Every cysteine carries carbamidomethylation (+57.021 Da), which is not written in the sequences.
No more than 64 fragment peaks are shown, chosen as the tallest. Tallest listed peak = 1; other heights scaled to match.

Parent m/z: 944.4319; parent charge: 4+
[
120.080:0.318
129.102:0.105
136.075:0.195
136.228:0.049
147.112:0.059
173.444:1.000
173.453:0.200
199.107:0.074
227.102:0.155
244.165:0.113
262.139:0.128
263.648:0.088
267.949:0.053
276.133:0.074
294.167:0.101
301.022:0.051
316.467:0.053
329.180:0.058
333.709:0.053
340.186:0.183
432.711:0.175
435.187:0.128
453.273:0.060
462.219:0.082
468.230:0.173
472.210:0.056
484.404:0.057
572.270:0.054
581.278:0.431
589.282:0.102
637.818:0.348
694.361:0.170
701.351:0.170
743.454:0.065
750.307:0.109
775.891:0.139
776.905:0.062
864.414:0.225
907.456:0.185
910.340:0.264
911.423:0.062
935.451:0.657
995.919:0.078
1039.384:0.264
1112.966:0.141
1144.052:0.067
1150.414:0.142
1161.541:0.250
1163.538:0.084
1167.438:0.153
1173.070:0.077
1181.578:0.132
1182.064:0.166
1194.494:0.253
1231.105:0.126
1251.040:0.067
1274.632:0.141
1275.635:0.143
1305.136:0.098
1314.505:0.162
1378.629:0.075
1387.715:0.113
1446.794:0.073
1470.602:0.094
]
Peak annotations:
147.112 y1
262.139 y2
462.219 y4
750.307 y6
910.340 y7
1039.384 y8
1167.438 y9
1314.505 y10
1470.602 y12
995.919 y16++
1112.966 y18++
1194.494 y19++
1251.040 y20++
294.167 b2
701.351 b5
864.414 b6
432.711 b6++
935.451 b7
468.230 b7++
1161.541 b9
581.278 b9++
1274.632 b10
637.818 b10++
1387.715 b11
694.361 b11++
775.891 b12++
1181.578 b19++
1231.105 b20++
129.102 y1-H2O
572.270 y5-H2O
1150.414 y9-NH3
1144.052 b18-H2O++
907.456 a7
199.107 PE-CO internal
227.102 PE internal
276.133 FQ internal
340.186 PEL internal
435.187 YN(+0.98)GV internal
453.273 PELL internal
120.080 imm F
136.075 imm Y
1275.635 b10 isotope
Putative peptide: RHPYFYAPELLYYANKYN(+0.98)GVFQECCQAEDK (prob. 75%); else RHPYFYAPELLYYAN(+0.98)KYNGVFQECCQAEDK (prob. 25%)
Species: Bos taurus; Precursor neutral mass: 3773.698 Da

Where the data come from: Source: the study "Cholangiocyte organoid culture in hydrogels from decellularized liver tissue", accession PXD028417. In terms of species, the sample is from Homo sapiens. Sample details: run type: medium control; material: liver extracellular matrix hydrogel without cells; medium: human liver extracellular matrix hydrogel. The peptides come from proteins digested with trypsin. These are HCD spectra acquired on Orbitrap Fusion.